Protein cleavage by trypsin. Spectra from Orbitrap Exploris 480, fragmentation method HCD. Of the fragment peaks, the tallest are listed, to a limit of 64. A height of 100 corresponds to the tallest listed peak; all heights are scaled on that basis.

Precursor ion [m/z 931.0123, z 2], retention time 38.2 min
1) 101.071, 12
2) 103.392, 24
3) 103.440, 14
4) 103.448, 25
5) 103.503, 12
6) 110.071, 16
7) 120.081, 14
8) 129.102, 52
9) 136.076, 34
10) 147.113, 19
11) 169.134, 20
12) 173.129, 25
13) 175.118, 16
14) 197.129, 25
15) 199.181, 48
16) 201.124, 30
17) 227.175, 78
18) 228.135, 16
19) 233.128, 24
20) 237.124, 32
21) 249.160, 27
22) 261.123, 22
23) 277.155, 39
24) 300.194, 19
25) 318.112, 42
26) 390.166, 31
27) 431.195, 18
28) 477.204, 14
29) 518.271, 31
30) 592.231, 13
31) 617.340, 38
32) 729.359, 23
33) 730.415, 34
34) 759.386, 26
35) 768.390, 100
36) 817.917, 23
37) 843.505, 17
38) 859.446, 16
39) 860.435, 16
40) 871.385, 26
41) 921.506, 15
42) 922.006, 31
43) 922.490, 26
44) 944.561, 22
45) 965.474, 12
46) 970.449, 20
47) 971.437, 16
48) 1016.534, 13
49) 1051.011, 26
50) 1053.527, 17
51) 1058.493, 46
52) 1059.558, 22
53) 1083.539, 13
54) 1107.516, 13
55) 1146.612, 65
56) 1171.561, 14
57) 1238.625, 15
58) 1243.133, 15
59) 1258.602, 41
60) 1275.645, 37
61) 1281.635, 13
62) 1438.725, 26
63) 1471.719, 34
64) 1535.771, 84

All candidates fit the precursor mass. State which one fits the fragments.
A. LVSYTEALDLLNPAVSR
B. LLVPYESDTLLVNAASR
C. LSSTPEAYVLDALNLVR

LLVPYESDTLLVNAASR, listed as B. For the b and y ions, the match counts are 2 for A, 13 for B and 2 for C.

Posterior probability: 0.99
Matched peaks:
- 136.076: immonium Y
- 169.134: internal-VP-CO
- 175.118: y1
- 197.129: internal-VP
- 199.181: a2
- 227.175: b2
- 233.128: internal-PY-CO
- 261.123: internal-PY
- 390.166: internal-PYE
- 518.271: y5
- 617.340: y6
- 730.415: y7
- 759.386: y14-H2O++
- 768.390: y14++
- 817.917: y15++
- 843.505: y8
- 922.006: parent-H2O++
- 922.490: parent-NH3++
- 944.561: y9
- 1146.612: y11
- 1258.602: y12-NH3
- 1275.645: y12
- 1438.725: y13
- 1535.771: y14